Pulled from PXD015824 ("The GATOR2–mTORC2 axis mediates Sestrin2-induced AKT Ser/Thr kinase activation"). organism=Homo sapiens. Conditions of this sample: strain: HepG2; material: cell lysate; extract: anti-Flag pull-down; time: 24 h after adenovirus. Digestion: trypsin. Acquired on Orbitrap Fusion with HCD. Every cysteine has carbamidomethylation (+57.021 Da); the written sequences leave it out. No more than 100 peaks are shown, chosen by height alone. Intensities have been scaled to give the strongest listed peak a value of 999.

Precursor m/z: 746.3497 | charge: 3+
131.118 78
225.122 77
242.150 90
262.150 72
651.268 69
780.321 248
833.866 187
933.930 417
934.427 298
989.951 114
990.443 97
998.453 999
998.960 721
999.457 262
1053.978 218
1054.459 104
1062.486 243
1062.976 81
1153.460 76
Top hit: LQESLLRDEGTSQEEMESR
Estimated probability: 90%
Molecular formula: C89H149N27O38S | Calculated monoisotopic mass: 2236.0278 Da | Protein match: Sestrin-2 (SESN2, P58004) | Cleavage: one end was not made by the enzyme
Marked peaks:
b2-NH3	225.122
b2	242.150
y2	262.150
y5	651.268
y6	780.321
y14^2	833.866
y16^2	933.930
y16^2 M+1	934.427
y17-NH3^2	989.951
y17^2	998.453
y17^2 M+1	998.960
y17^2 M+2	999.457
y18-NH3^2	1053.978
y18^2	1062.486
y10	1153.460